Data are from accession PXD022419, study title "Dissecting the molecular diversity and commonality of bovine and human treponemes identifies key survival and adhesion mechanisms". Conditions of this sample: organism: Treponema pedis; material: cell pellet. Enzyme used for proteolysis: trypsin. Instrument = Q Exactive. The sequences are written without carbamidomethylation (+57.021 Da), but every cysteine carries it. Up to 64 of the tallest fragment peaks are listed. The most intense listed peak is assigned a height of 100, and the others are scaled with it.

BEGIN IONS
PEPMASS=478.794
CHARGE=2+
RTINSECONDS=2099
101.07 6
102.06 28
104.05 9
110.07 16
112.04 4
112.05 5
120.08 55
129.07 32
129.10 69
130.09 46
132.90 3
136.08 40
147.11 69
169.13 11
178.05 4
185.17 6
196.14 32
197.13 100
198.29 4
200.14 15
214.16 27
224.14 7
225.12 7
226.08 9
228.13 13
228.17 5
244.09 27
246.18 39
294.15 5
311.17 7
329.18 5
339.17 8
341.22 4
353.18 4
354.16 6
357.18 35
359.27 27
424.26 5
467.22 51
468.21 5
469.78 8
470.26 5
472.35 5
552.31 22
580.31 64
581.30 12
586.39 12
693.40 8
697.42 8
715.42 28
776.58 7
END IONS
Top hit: QIENIIVK (99%)
Modified residues: none; Elemental formula: C43H77N11O13; Matched intensity: 60%; Precursor neutral mass: 955.573 Da; Order not shown by the fragments: Q1-E3
Identified fragments:
101.07	a1
102.06	imm E
129.10	y1-H2O
130.09	y1-NH3
147.11	y1
200.14	NI-CO internal
214.16	a2
224.14	b2-H2O
225.12	b2-NH3
226.08	EN-H2O internal
228.13	NI internal
228.17	y2-H2O
244.09	EN internal
246.18	y2
339.17	IEN-H2O internal
341.22	NII internal
353.18	b3-H2O
354.16	b3-NH3
357.18	IEN internal
359.27	y3
467.22	b4-H2O
468.21	b4-NH3
469.78	p-H2O++
470.26	IENI internal
472.35	y4
580.31	b5-H2O
586.39	y5
693.40	b6-H2O
697.42	y6-H2O